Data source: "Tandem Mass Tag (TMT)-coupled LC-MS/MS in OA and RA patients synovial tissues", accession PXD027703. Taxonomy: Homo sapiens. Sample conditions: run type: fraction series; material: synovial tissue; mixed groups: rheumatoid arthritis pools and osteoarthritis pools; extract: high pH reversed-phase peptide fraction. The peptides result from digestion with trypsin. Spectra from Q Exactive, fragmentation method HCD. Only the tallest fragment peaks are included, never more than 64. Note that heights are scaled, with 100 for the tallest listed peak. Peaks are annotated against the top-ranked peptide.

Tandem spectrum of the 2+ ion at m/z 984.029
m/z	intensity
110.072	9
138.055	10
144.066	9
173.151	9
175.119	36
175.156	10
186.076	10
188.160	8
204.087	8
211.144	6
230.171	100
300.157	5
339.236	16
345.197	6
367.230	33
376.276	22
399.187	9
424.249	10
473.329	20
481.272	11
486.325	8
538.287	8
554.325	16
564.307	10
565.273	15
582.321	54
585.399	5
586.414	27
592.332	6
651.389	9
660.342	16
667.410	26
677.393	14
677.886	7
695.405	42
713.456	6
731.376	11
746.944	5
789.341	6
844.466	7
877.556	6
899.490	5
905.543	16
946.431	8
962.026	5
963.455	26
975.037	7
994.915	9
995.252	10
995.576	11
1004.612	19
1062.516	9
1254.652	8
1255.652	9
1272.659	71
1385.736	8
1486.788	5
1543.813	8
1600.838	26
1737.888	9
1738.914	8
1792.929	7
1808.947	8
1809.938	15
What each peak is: 110.072 = H immonium, 175.119 = y1, 211.144 = internal-IP, 230.171 = tag ion, 339.236 = a1, 367.230 = b1, 399.187 = internal-PTAE, 424.249 = b2, 481.272 = b3, 554.325 = a4, 564.307 = b4-H2O, 565.273 = y4, 582.321 = b4, 667.410 = a5, 677.393 = b5-H2O, 695.405 = b5, 905.543 = b7, 946.431 = y8-NH3, 963.455 = y8, 975.037 = precursor-H2O 2+, 1004.612 = b8, 1062.516 = y9, 1254.652 = y11-H2O, 1255.652 = y11-H2O 13C, 1272.659 = y11, 1385.736 = y12, 1486.788 = y13, 1543.813 = y14, 1600.838 = y15, 1792.929 = b15
Rank 1: [TMT6plex]-HGGTIPIVPTAEFQDR (0.99)
Chemical formula: C85[13C]4H140N23[15N]O26 | Bond coverage: 9 of 15 | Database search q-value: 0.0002 | Protein: Glutamate dehydrogenase 1, mitochondrial (GLUD1, P00367) | Location: 481-496 | Species: Homo sapiens | Precursor neutral mass: 1966.043 Da | Order not shown by the fragments: P6-I7, P9-E12, F13-D15